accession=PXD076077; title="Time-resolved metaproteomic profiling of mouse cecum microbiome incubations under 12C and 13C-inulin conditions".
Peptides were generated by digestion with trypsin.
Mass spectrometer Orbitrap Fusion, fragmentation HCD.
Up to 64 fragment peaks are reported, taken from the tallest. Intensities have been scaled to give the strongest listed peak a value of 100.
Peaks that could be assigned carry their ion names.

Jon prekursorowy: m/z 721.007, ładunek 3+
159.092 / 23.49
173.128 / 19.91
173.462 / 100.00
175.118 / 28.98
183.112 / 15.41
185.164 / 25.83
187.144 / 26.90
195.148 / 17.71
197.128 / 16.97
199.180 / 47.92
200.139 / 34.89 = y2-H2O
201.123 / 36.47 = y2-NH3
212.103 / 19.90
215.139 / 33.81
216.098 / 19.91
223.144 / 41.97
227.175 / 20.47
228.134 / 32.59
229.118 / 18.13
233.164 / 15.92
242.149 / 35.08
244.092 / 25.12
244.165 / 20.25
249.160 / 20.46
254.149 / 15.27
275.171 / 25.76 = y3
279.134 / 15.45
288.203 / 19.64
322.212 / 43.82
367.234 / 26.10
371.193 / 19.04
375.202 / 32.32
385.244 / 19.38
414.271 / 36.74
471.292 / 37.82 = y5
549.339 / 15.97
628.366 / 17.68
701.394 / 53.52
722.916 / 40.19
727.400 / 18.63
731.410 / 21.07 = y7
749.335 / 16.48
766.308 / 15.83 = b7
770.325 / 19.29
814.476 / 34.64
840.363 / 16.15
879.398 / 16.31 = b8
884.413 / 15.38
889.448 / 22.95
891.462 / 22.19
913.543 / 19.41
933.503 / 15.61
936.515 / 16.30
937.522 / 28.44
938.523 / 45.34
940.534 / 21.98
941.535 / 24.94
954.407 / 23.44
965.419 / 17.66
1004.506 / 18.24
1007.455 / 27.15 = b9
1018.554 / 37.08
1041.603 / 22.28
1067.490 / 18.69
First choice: HADNNVDIQEFM(ox)IM(ox)PVGAK
Certainty: 90%
Explained intensity: 13%
Observed mass: 2159.999 Da
Stretches of unproven order: H1-D7, E10-M12, I13-M14, P15-V16, G17-K19